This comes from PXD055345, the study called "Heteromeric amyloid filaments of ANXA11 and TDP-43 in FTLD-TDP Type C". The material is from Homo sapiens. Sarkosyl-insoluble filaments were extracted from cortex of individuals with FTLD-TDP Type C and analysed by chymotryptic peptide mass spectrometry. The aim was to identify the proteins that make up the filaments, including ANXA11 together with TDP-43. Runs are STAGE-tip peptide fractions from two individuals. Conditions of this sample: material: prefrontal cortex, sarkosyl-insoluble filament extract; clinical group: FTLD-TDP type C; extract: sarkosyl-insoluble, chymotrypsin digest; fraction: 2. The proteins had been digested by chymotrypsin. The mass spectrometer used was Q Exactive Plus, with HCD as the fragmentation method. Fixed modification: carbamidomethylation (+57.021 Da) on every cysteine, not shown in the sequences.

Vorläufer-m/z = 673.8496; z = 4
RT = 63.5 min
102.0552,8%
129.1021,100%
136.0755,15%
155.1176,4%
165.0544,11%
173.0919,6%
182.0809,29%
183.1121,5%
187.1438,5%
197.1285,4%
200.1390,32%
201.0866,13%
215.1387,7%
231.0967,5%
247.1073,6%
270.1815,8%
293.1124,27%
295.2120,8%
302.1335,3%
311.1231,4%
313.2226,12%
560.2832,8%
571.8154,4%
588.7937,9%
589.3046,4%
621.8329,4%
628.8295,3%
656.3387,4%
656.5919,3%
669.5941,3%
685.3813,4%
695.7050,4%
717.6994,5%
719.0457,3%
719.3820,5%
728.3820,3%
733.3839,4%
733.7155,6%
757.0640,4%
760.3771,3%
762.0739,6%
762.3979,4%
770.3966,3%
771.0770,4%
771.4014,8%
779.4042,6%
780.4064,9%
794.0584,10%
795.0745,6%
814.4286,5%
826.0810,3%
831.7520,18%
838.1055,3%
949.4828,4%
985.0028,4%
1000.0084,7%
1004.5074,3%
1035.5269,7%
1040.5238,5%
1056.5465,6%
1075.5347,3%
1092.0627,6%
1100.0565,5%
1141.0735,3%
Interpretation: AKLTEAAEQNKEAIRSAKEEIAEY, 90%
Chemical formula: C115H190N32O42
Error: -0.8 ppm
Measured neutral mass: 2691.369 Da
Stretches of unproven order: A1-K2, Q9-E20
Identified fragments:
| m/z | ion |
|---|---|
| 200.14 | b2 |
| 182.08 | y1 |
| 293.11 | y2-H2O |
| 831.75 | y22³⁺ |
| 136.08 | immonium Y |
| 313.22 | b3 |
| 794.06 | y21³⁺ |
| 102.06 | immonium E |
| 295.21 | b3-H2O |
| 733.72 | b20³⁺+i |
| 814.43 | b8 |
| 183.11 | b2-NH3 |
| 771.08 | b21³⁺ |
| 733.38 | b20³⁺ |
| 311.12 | y2 |
| 685.38 | b7 |
| 760.38 | y20³⁺ |
| 1004.51 | y17²⁺ |
| 669.59 | p-NH3⁴⁺ |
| 1075.53 | y19²⁺ |
| 302.13 | int(TEA) |